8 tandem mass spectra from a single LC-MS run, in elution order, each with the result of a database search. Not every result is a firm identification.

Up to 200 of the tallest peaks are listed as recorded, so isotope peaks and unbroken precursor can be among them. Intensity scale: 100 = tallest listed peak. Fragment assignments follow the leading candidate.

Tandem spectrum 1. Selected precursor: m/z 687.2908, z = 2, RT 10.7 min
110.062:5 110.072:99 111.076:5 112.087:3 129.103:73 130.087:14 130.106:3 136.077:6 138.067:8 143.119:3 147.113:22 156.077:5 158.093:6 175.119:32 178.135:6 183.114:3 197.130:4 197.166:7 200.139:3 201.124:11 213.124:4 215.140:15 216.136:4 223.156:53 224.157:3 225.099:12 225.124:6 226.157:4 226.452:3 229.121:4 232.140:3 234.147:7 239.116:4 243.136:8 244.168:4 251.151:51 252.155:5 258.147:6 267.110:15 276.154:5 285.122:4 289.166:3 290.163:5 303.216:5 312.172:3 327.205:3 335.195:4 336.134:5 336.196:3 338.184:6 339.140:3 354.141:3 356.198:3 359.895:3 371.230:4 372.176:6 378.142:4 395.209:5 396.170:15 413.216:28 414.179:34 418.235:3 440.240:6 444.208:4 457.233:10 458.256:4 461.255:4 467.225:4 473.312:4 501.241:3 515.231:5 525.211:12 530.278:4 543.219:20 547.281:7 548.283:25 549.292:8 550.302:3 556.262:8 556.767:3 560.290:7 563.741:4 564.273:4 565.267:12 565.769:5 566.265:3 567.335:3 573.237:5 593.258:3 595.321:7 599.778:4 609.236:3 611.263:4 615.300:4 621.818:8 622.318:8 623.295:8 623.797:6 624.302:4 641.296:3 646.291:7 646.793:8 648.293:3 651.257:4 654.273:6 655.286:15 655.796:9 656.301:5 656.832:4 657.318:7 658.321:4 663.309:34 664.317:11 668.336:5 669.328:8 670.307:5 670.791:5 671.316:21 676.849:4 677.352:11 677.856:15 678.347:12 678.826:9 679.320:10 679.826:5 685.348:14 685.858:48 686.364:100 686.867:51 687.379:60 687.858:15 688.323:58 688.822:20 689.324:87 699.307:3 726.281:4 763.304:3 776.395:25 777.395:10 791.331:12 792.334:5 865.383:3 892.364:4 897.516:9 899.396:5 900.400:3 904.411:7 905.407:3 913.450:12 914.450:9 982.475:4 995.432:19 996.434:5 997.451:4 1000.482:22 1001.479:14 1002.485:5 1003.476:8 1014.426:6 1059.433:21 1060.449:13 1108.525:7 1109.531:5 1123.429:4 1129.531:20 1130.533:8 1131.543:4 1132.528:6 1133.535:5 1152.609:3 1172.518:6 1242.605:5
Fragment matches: 147.113: y1 +K, 234.147: y2 +S, 335.195: y3 +T, 611.263: y5 +EM[+15.9949], 1123.429: y9, 251.151: b2 +HL, 338.184: b3 +S, 648.293: b5 +M[+15.9949]Y, 763.304: b6 +D, 892.364: b7 +E, 129.103: y1-H2O, 130.087: y1-NH3, 216.136: y2-H2O, 418.235: y4-CH4SO, 593.258: y5-H2O, 1059.433: y9-CH4SO, 1172.518: y10-CH4SO, 223.156: a2, 110.072: imm H, 136.077: imm Y, 111.076: imm H isotope, 130.106: y1-H2O isotope, 224.157: a2 isotope, 252.155: b2 isotope
ID: HLSM[+15.9949]YDEM[+15.9949]TSK - 99%

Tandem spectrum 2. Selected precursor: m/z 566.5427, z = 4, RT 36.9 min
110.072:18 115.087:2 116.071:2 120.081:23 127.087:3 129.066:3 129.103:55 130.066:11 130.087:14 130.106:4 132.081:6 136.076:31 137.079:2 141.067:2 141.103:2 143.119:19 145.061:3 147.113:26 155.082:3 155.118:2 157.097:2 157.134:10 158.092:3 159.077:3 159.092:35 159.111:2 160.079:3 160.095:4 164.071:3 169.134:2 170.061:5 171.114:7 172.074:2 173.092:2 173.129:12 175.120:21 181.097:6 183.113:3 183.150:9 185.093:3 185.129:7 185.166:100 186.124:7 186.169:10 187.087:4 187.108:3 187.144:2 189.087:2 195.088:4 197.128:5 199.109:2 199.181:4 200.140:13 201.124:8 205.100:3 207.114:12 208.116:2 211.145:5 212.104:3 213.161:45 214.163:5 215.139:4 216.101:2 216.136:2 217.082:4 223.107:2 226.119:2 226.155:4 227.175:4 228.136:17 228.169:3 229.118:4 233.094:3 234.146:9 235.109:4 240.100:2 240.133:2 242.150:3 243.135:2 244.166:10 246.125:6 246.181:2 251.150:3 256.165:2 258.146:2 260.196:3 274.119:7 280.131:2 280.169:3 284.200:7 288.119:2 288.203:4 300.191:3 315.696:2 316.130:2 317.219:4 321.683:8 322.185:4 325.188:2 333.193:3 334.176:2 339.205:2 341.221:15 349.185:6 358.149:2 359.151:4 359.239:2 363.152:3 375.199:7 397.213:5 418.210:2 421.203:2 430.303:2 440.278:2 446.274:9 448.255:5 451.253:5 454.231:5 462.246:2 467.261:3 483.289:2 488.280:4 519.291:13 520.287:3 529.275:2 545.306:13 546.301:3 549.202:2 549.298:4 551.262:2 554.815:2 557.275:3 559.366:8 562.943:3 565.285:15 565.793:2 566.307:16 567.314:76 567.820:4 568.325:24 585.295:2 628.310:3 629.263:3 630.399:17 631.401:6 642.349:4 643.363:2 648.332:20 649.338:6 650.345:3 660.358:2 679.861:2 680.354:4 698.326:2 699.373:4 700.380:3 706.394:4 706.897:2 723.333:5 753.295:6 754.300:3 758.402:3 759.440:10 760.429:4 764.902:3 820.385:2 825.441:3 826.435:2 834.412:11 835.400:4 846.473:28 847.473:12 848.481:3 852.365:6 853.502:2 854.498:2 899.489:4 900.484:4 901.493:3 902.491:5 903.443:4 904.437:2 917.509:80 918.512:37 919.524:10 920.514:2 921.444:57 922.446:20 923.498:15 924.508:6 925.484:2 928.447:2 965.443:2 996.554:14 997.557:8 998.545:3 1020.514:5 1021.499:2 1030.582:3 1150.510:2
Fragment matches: 175.120: y1 +R, 375.199: y3 +AE, 488.280: y4 +I, 545.306: y5 +G, 642.349: y6 +P, 321.683: y6^2+, 699.373: y7 +G, 899.489: y9 +SL, 996.554: y10 +P, 706.394: y14^2+, 753.295: b6, 852.365: b7 +V, 158.092: y1-NH3, 549.202: b5-H2O, 216.101: a2, 110.072: imm H, 159.092: imm W, 160.095: imm W isotope, 322.185: y6^2+ isotope, 700.380: y7 isotope, 706.897: y14^2+ isotope, 754.300: b6 isotope, 900.484: y9 isotope, 901.493: y9 2nd isotope, 997.557: y10 isotope
ID: ENHGEWVSTVKPSLGPGIAER - 90%
Another precursor seems to contribute: LVSWEAVSSR [z=2] - 213.161: b2, 300.191: b3, 349.185: y3, 448.255: y4, 519.291: y5, 648.332: y6, 834.412: y7, 921.444: y8, 1020.514: y9

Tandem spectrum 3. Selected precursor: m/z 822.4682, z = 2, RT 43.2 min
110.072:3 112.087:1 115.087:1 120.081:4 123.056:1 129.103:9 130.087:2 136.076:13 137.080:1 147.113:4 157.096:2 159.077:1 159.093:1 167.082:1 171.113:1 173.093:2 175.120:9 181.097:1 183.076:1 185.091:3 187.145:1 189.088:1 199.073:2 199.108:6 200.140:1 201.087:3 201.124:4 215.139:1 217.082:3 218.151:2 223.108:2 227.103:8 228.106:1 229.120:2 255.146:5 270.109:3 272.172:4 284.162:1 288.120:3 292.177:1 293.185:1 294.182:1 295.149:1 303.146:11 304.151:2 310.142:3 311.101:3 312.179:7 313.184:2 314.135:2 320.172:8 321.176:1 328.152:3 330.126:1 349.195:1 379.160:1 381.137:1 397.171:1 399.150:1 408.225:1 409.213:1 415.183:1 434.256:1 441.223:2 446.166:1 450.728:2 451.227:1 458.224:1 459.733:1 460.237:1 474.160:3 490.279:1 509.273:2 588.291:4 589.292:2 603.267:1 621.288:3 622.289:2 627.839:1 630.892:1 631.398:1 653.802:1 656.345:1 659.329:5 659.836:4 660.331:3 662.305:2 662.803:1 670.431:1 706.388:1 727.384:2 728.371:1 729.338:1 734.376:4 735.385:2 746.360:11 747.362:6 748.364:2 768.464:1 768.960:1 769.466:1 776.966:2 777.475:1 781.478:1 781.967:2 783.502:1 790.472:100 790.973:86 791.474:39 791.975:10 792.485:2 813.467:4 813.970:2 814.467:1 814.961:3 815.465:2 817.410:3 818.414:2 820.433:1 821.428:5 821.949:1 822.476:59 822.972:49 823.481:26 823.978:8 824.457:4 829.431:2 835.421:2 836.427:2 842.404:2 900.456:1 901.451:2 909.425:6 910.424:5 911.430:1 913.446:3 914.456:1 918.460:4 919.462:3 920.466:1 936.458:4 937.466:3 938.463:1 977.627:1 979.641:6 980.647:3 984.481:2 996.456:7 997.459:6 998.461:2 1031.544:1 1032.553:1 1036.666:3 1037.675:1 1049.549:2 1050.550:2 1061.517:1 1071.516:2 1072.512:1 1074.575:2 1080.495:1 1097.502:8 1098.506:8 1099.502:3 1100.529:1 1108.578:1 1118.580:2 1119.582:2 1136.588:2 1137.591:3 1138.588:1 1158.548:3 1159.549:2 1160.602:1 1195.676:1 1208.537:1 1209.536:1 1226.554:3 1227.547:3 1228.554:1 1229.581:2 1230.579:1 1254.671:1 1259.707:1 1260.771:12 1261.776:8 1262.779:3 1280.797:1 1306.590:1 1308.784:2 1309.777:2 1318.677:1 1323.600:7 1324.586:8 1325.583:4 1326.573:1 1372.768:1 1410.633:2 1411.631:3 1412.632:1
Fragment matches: 175.120: y1 +R, 272.172: y2 +P, 670.431: y6, 979.641: y9 +PVL, 320.172: b2 +YR, 1372.768: b12, 255.146: y2-NH3, 1260.771: y12-CH4SO, 303.146: b2-NH3, 292.177: a2, 790.472: prec-CH4SO^2+, 813.467: prec-H2O^2+, 112.087: imm R-NH3, 136.076: imm Y, 137.080: imm Y isotope, 304.151: b2-NH3 isotope, 321.176: b2 isotope, 790.973: prec-CH4SO^2+ isotope, 791.474: prec-CH4SO^2+ 2nd isotope, 791.975: prec-CH4SO^2+ 3rd isotope, 813.970: prec-H2O^2+ isotope, 814.467: prec-H2O^2+ 2nd isotope, 980.647: y9 isotope, 1261.776: y12-CH4SO isotope, 1262.779: y12-CH4SO 2nd isotope
ID: YRPTM[+15.9949]PVLSVVIPR - 90%

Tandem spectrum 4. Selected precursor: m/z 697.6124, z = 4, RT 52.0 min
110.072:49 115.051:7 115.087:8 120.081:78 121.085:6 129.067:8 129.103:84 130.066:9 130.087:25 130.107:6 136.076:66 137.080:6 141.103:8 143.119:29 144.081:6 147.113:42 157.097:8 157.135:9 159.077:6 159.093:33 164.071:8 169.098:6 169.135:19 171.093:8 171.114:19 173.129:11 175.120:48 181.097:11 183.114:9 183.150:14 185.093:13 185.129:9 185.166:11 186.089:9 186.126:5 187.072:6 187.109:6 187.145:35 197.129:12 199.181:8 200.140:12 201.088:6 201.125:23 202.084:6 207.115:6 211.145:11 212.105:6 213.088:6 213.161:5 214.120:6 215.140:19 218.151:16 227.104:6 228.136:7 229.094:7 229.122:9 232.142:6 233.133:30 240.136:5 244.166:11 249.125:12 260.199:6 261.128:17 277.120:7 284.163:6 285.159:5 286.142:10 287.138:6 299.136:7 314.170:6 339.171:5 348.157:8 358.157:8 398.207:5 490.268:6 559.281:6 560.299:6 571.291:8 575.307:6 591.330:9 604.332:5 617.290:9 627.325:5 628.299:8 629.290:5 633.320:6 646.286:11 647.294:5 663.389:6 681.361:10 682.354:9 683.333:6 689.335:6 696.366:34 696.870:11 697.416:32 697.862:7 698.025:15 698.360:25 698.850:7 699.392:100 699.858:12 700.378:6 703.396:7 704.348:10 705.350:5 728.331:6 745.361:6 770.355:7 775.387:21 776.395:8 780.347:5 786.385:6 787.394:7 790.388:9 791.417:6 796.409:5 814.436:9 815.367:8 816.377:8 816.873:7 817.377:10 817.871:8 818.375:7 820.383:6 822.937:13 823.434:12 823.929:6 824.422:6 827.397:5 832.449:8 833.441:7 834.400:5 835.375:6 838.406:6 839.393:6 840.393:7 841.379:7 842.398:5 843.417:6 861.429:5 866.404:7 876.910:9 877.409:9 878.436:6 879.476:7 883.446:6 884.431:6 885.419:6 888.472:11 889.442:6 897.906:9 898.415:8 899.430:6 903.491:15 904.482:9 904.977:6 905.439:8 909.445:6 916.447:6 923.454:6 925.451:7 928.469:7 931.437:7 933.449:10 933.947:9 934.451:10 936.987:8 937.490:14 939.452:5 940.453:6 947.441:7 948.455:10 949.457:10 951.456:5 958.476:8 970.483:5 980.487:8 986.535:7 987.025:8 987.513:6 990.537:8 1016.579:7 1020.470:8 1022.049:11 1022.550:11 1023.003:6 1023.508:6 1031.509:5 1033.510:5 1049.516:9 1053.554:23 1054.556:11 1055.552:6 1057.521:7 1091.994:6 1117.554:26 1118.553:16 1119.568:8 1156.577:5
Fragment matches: 175.120: y1 +R, 591.330: y5, 883.446: y7 +EY, 1117.554: y9 +PH, 559.281: y9^2+, 822.937: y14^2+, 879.476: y15^2+ +I, 936.987: y16^2+ +D, 986.535: y17^2+ +V, 1022.049: y18^2+ +A, 261.128: b2 +M[+15.9949]I, 348.157: b3 +S, 646.286: b6 +PSN, 745.361: b7 +V, 866.404: y7-NH3, 1053.554: y9-CH4SO, 814.436: y14-NH3^2+, 928.469: y16-NH3^2+, 197.129: b2-CH4SO, 284.163: b3-CH4SO, 681.361: b7-CH4SO, 728.331: b7-NH3, 233.133: a2, 285.159: internal NVA, 286.142: internal AVD, 287.138: internal GQT, 299.136: internal PSN, 398.207: internal PSNV, 110.072: imm H, 136.076: imm Y, 137.080: imm Y isotope, 647.294: b6 isotope, 823.434: y14^2+ isotope, 823.929: y14^2+ 2nd isotope, 937.490: y16^2+ isotope, 1022.550: y18^2+ isotope, 1054.556: y9-CH4SO isotope, 1055.552: y9-CH4SO 2nd isotope, 1118.553: y9 isotope
ID: M[+15.9949]ISPSNVAVDIGQTLKPHEYIGM[+15.9949]VR - 90%

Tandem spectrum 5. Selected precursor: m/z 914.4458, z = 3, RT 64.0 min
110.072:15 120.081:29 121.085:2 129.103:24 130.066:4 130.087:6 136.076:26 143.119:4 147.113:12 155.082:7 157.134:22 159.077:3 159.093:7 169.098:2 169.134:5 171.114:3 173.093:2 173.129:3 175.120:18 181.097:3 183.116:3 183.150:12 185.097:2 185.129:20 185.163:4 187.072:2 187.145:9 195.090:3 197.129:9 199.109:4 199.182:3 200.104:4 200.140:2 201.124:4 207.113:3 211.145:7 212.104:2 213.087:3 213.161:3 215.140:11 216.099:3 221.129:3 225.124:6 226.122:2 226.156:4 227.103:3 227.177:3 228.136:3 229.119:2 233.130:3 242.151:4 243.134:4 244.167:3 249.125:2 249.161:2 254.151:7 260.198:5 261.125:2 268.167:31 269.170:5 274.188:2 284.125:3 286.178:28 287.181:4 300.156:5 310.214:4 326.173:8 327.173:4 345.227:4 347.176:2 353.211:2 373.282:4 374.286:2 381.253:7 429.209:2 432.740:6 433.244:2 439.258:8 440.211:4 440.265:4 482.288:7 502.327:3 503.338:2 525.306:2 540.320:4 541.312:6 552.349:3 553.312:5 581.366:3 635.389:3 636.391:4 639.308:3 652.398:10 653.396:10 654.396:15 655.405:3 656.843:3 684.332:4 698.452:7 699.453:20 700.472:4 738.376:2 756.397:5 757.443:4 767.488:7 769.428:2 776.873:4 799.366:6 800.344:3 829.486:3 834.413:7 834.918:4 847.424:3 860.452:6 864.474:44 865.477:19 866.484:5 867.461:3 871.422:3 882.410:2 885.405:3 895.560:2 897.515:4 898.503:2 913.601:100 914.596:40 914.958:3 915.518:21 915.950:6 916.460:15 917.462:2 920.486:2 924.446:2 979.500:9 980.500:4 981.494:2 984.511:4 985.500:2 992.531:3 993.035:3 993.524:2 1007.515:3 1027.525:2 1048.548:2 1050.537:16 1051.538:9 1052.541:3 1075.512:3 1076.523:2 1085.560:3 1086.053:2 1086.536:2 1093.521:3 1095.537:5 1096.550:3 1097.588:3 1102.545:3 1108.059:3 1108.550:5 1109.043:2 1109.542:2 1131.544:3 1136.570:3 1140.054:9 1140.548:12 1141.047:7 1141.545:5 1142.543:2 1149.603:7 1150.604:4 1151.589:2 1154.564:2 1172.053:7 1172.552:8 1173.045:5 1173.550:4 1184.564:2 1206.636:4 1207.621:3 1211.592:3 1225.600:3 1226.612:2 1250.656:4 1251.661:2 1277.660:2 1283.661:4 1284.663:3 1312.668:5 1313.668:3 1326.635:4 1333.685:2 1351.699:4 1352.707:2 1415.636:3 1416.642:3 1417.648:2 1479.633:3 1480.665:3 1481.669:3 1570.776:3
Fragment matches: 175.120: y1 +R, 274.188: y2 +V, 345.227: y3 +A, 482.288: y4 +H, 864.474: y8, 432.740: y8^2+, 979.500: y9 +D, 1050.537: y10 +A, 1149.603: y11 +V, 1250.656: y12 +T, 1172.053: y22^2+, 185.129: b2 +AI, 286.178: b3 +T, 233.130: y4-NH3^2+, 1333.685: y13-CH4SO, 1140.054: y22-CH4SO^2+, 268.167: b3-H2O, 381.253: b4-H2O, 157.134: a2, 254.151: internal PGV, 284.125: internal ADP, 300.156: internal GEI, 110.072: imm H, 269.170: b3-H2O isotope, 287.181: b3 isotope, 433.244: y8^2+ isotope, 865.477: y8 isotope, 866.484: y8 2nd isotope, 980.500: y9 isotope, 981.494: y9 2nd isotope, 1051.538: y10 isotope, 1052.541: y10 2nd isotope, 1140.548: y22-CH4SO^2+ isotope, 1141.047: y22-CH4SO^2+ 2nd isotope, 1141.545: y22-CH4SO^2+ 3rd isotope, 1150.604: y11 isotope, 1172.552: y22^2+ isotope, 1173.045: y22^2+ 2nd isotope, 1173.550: y22^2+ 3rd isotope, 1251.661: y12 isotope
ID: AITLPGVGEIMDM[+15.9949]M[+15.9949]TVADPDAVHAVR - 30% or AITLPGVGEIM[+15.9949]DMM[+15.9949]TVADPDAVHAVR - 30% or AITLPGVGEIM[+15.9949]DM[+15.9949]MTVADPDAVHAVR - 25%

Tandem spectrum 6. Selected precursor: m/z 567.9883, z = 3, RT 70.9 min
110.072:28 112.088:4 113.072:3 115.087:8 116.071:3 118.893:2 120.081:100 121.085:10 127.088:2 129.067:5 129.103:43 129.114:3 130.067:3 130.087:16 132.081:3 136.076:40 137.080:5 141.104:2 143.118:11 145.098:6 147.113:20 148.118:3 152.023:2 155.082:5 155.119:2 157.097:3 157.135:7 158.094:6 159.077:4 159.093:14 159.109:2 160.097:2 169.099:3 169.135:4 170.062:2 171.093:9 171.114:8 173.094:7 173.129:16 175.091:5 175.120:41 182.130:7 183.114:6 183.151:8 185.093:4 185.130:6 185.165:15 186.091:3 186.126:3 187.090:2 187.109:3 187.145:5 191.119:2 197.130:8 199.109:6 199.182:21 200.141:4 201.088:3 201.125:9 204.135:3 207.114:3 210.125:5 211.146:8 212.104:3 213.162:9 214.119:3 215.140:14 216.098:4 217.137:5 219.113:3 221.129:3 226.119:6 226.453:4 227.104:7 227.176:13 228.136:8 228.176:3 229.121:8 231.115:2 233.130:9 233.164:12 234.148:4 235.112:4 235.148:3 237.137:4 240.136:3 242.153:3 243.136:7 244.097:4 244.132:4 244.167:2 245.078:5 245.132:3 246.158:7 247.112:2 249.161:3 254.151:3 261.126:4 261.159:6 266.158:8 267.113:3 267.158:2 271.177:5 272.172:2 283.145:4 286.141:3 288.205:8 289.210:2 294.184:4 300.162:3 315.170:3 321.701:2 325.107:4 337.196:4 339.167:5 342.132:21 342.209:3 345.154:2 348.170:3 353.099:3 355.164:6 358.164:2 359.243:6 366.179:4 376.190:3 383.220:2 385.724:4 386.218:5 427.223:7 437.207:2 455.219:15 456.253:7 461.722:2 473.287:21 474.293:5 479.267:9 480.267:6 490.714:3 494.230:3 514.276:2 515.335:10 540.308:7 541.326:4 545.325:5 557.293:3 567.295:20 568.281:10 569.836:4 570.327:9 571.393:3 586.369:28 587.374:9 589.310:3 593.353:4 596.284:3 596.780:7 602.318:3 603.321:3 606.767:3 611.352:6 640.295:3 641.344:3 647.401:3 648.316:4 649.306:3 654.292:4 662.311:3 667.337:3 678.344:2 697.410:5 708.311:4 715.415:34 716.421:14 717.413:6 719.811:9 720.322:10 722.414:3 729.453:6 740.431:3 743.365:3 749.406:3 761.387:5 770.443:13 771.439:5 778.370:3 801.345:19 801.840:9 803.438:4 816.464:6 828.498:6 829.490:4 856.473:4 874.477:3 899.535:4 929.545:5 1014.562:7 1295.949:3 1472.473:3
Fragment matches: 175.120: y1 +R, 288.205: y2 +L, 359.243: y3 +A, 473.287: y4 +N, 586.369: y5 +L, 715.415: y6 +E, 828.498: y7 +L, 899.535: y8 +A, 1014.562: y9 +D, 227.176: b2 +IL, 803.438: b7, 874.477: b8 +A, 158.094: y1-NH3, 271.177: y2-NH3, 456.253: y4-NH3, 697.410: y6-H2O, 199.182: a2, 315.170: internal VNT, 112.088: imm R-NH3, 120.081: imm F, 129.114: imm R, 121.085: imm F isotope, 289.210: y2 isotope, 474.293: y4 isotope, 587.374: y5 isotope, 716.421: y6 isotope
ID: ILVNTFDALELNALR - 99%

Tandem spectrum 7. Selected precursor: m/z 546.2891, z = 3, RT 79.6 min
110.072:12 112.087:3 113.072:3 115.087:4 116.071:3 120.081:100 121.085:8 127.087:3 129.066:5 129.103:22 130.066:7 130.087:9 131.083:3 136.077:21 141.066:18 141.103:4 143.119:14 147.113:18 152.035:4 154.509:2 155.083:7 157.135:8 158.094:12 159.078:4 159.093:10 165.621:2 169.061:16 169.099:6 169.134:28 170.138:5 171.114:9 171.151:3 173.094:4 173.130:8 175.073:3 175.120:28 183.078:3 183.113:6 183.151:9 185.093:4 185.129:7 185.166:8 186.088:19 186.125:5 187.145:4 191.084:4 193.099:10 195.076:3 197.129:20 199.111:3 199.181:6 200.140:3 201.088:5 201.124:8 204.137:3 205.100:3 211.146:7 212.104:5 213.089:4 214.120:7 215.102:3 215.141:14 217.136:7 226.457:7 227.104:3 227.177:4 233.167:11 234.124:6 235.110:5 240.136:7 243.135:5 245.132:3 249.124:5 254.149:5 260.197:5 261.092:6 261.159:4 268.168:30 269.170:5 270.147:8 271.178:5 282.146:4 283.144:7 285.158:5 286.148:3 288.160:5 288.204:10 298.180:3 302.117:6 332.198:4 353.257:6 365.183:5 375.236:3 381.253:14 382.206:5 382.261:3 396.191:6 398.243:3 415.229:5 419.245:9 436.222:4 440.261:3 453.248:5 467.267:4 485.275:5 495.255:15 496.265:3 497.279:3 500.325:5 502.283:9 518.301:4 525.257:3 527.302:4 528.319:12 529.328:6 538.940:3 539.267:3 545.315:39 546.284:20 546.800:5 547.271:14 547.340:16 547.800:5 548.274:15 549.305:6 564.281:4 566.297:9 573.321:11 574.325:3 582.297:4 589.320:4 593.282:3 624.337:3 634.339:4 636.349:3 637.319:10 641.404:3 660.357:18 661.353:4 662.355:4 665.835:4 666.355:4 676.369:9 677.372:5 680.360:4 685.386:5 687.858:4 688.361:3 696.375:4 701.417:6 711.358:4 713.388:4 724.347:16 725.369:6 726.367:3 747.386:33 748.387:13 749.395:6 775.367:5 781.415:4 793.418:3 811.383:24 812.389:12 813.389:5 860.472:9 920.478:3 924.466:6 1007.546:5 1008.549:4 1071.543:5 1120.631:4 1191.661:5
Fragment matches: 175.120: y1 +R, 288.204: y2 +L, 419.245: y3 +M, 637.319: y5 +AM[+15.9949], 724.347: y6 +S, 811.383: y7 +S, 924.466: y8 +L, 1071.543: y9 +F, 186.088: b2 +AN, 283.144: b3 +P, 382.206: b4 +V, 453.248: b5 +A, 271.178: y2-NH3, 502.283: y4-CH4SO, 548.274: y4-H2O, 573.321: y5-CH4SO, 660.357: y6-CH4SO, 747.386: y7-CH4SO, 860.472: y8-CH4SO, 1007.546: y9-CH4SO, 1120.631: y10-CH4SO, 1191.661: y11-CH4SO, 169.061: b2-NH3, 365.183: b4-NH3, 436.222: b5-NH3, 549.305: b6-NH3, 696.375: b7-NH3, 158.094: a2, 268.168: internal PVA, 332.198: internal ALF, 381.253: internal PVAL, 528.319: internal PVALF, 641.404: internal PVALFL, 112.087: imm R-NH3, 120.081: imm F, 121.085: imm F isotope, 269.170: internal PVA isotope, 574.325: y5-CH4SO isotope, 748.387: y7-CH4SO isotope, 749.395: y7-CH4SO 2nd isotope, 812.389: y7 isotope, 813.389: y7 2nd isotope, 1008.549: y9-CH4SO isotope
ID: ANPVALFLSSAM[+15.9949]MLR - 95% or ANPVALFLSSAMM[+15.9949]LR - 5%

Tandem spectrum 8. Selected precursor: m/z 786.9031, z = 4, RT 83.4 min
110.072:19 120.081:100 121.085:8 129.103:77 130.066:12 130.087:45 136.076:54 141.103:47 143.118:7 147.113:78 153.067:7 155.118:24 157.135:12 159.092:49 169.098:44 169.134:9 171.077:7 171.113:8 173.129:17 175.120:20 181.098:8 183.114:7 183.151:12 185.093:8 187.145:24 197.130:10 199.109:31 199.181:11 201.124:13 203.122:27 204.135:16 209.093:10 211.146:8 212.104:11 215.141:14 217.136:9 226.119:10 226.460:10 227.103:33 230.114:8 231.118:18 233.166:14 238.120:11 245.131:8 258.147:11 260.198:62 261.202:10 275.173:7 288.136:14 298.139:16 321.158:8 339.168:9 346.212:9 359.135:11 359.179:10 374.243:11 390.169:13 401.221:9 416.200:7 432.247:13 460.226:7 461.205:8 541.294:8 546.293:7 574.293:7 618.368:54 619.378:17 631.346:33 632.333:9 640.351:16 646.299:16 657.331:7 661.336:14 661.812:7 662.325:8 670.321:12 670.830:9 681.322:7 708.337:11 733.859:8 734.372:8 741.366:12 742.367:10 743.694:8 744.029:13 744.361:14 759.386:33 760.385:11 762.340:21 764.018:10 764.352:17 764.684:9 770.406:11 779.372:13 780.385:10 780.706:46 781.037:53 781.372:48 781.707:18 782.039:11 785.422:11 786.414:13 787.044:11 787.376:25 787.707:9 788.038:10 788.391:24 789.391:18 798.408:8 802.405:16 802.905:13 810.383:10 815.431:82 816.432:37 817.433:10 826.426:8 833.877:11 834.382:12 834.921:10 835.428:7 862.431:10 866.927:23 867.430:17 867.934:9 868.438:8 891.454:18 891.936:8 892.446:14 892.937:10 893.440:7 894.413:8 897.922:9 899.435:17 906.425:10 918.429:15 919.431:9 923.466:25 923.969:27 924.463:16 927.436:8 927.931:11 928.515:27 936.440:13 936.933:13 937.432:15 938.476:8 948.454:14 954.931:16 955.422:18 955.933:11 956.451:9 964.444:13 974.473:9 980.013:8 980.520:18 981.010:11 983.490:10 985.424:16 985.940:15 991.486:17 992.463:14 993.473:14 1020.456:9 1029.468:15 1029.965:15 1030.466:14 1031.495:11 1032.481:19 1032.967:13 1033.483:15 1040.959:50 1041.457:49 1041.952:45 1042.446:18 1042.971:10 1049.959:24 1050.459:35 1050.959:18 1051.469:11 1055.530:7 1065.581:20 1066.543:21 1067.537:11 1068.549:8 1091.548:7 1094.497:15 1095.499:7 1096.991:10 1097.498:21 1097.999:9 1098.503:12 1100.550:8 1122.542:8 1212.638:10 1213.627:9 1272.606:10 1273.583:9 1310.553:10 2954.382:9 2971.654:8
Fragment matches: 147.113: y1 +K, 275.173: y2 +Q, 346.212: y3 +A, 631.346: y6 +PST, 815.431: y8 +PS, 928.515: y9 +L, 1065.581: y10 +H, 802.405: y14^2+, 866.927: y15^2+ +E, 923.466: y16^2+ +L, 980.013: y17^2+ +L, 231.118: b2 +VM, 359.179: b3 +Q, 460.226: b4 +T, 646.299: b5 +W, 759.386: b6 +L, 129.103: y1-H2O, 130.087: y1-NH3, 258.147: y2-NH3, 798.408: y8-NH3, 741.366: b6-H2O, 1100.550: b19-NH3^2+, 203.122: a2, 401.221: internal TWL, 110.072: imm H, 136.076: imm Y, 159.092: imm W, 742.367: b6-H2O isotope, 760.385: b6 isotope, 802.905: y14^2+ isotope, 816.432: y8 isotope, 817.433: y8 2nd isotope, 867.430: y15^2+ isotope, 867.934: y15^2+ 2nd isotope, 868.438: y15^2+ 3rd isotope, 923.969: y16^2+ isotope, 924.463: y16^2+ 2nd isotope, 980.520: y17^2+ isotope
ID: VMQTWLPASTALLEMMIYHLPSPSTAQK - 90%

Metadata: The digest was prepared with trypsin. Fragment ions were generated by HCD.